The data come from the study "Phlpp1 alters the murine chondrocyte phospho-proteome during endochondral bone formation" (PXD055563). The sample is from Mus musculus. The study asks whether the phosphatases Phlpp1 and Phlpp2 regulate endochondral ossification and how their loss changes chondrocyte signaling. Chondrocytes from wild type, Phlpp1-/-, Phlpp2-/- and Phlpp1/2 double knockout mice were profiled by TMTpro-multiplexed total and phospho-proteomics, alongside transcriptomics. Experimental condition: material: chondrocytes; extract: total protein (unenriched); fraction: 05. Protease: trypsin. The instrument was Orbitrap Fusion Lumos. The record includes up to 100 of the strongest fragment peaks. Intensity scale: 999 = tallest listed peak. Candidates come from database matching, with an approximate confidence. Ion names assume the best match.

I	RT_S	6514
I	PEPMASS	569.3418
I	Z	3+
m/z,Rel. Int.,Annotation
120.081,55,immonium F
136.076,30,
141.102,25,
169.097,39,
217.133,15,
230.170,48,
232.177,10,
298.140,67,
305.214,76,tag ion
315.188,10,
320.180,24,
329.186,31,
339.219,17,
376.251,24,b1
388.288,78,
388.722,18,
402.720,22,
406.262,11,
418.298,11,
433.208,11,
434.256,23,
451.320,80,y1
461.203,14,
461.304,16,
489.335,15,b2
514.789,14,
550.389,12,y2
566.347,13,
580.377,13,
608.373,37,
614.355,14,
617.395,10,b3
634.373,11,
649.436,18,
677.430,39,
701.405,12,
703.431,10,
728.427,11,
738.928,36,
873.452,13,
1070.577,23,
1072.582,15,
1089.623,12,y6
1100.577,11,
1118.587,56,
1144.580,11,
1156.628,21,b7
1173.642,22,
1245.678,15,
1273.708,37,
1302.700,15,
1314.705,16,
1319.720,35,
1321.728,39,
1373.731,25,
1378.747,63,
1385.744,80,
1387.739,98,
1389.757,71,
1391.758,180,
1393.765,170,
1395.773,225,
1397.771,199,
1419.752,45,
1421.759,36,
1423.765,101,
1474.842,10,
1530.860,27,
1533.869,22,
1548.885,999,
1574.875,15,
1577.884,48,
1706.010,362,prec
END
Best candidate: (tmtpro)-ALQFLEQVK(tmtpro) and a sodium ion in place of a proton (+21.982 Da), position not fixed by the fragments
Est. probability: 0.40
Observed mass: 1705.004 Da